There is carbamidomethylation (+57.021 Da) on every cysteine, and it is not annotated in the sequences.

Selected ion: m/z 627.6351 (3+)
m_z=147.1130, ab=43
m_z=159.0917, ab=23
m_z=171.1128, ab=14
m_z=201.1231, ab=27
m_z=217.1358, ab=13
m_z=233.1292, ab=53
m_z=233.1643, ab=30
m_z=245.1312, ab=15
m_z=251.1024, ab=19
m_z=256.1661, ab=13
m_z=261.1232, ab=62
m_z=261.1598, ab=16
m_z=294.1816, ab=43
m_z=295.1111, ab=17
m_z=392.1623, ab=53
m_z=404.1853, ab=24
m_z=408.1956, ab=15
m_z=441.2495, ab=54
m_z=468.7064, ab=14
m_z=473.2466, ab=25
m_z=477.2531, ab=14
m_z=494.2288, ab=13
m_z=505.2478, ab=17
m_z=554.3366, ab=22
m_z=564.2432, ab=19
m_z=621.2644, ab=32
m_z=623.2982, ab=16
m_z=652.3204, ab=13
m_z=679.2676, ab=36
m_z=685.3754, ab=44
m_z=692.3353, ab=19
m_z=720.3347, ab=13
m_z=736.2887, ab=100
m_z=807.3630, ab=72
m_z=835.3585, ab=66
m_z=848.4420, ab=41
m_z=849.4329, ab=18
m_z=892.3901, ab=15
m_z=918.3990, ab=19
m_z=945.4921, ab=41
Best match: DYREDGVTPYMIFFK
Est. probability: 99%
Mods: none; Molecular formula: C88H125N19O25S; Theoretical neutral mass: 1879.8815 Da; Error: +1.1 ppm; Protein match: Translationally-controlled tumor protein (TPT1, A0A5F5Q2I3); Residues: 150-164; Species: Equus caballus; Measured neutral mass: 1879.883 Da; Residues the ladder does not order: D1-E4
Fragment matches:
| m/z | ion |
|---|---|
| 736.29 | b6 |
| 807.36 | a7 |
| 835.36 | b7 |
| 261.12 | int PY |
| 441.25 | y3 |
| 392.16 | int PYM |
| 233.13 | int PY-CO |
| 685.38 | y5 |
| 147.11 | y1 |
| 294.18 | y2 |
| 945.49 | y7 |
| 848.44 | y6 |
| 679.27 | b5 |
| 233.16 | int IF-CO |
| 201.12 | int VT |
| 473.25 | y7^2 |
| 554.34 | y4 |
| 564.24 | b4 |
| 251.10 | a2 |
| 918.40 | b8-H2O |
| 295.11 | int YM |
| 505.25 | int PYMI |
| 261.16 | int IF |
| 245.13 | int MI |
| 408.20 | int YMI |
| 468.71 | b8^2 |
| 217.14 | int MI-CO |
| 652.32 | int PYMIF |

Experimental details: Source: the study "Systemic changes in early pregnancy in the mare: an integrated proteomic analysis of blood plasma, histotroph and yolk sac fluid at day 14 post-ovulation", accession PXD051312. The analysed material came from Equus caballus. Digestion protease: trypsin. Tandem mass spectra were obtained by HCD.